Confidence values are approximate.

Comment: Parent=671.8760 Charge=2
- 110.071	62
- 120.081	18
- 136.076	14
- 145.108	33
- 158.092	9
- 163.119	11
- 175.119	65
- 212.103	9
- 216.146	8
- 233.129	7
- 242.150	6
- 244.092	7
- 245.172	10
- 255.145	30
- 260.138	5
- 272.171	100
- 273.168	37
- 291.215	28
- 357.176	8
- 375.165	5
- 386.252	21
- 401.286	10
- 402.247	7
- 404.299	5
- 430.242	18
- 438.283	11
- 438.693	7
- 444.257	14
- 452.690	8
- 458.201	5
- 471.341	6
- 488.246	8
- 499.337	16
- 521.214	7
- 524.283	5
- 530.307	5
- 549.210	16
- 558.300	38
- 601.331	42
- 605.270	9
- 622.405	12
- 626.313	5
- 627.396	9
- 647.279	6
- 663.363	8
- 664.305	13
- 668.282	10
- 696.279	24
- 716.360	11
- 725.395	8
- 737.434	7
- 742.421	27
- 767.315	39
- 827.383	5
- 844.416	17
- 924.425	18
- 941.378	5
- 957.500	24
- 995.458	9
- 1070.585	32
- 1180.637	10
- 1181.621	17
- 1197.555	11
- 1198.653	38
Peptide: [iTRAQ4plex]-QLLQDISEPR (confident)
Precursor error: +0.0 ppm
Explained intensity: 49%
Bond coverage: 8 of 9
Taxon: Mus musculus
Precursor neutral mass: 1341.737 Da
Fragment ions:
- 110.071	62 "unassigned"
- 120.081	18 "unassigned"
- 136.076	14 "unassigned"
- 145.108	33 "intact tag"
- 158.092	9 "y1-NH3"
- 163.119	11 "unassigned"
- 175.119	65 "y1"
- 212.103	9 "unassigned"
- 216.146	8 "unassigned"
- 233.129	7 "unassigned"
- 242.150	6 "int LQ"
- 244.092	7 "int QD"
- 245.172	10 "a1"
- 255.145	30 "y2-NH3"
- 260.138	5 "unassigned"
- 272.171	100 "y2"
- 273.168	37 "b1"
- 291.215	28 "unassigned"
- 357.176	8 "int LQD"
- 375.165	5 "unassigned"
- 386.252	21 "b2"
- 401.286	10 "unassigned"
- 402.247	7 "unassigned"
- 404.299	5 "unassigned"
- 430.242	18 "unassigned"
- 438.283	11 "unassigned"
- 438.693	7 "unassigned"
- 444.257	14 "unassigned"
- 452.690	8 "unassigned"
- 458.201	5 "unassigned"
- 471.341	6 "a3"
- 488.246	8 "y4"
- 499.337	16 "b3"
- 521.214	7 "unassigned"
- 524.283	5 "unassigned"
- 530.307	5 "unassigned"
- 549.210	16 "unassigned"
- 558.300	38 "unassigned"
- 601.331	42 "y5"
- 605.270	9 "unassigned"
- 622.405	12 "unassigned"
- 626.313	5 "unassigned"
- 627.396	9 "b4"
- 647.279	6 "unassigned"
- 663.363	8 "prec-NH3^2"
- 664.305	13 "unassigned"
- 668.282	10 "unassigned"
- 696.279	24 "unassigned"
- 716.360	11 "y6"
- 725.395	8 "b5-NH3"
- 737.434	7 "unassigned"
- 742.421	27 "b5"
- 767.315	39 "unassigned"
- 827.383	5 "y7-NH3"
- 844.416	17 "y7"
- 924.425	18 "unassigned"
- 941.378	5 "unassigned"
- 957.500	24 "y8"
- 995.458	9 "unassigned"
- 1070.585	32 "y9"
- 1180.637	10 "unassigned"
- 1181.621	17 "unassigned"
- 1197.555	11 "unassigned"
- 1198.653	38 "unassigned"

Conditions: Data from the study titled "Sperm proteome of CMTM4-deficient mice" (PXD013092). Sample origin: Mus musculus. Conditions of this sample: material: sperm; itraq mix: Cmtm4 knockout and wild type. Digested with trypsin. For these measurements the instrument was Q Exactive.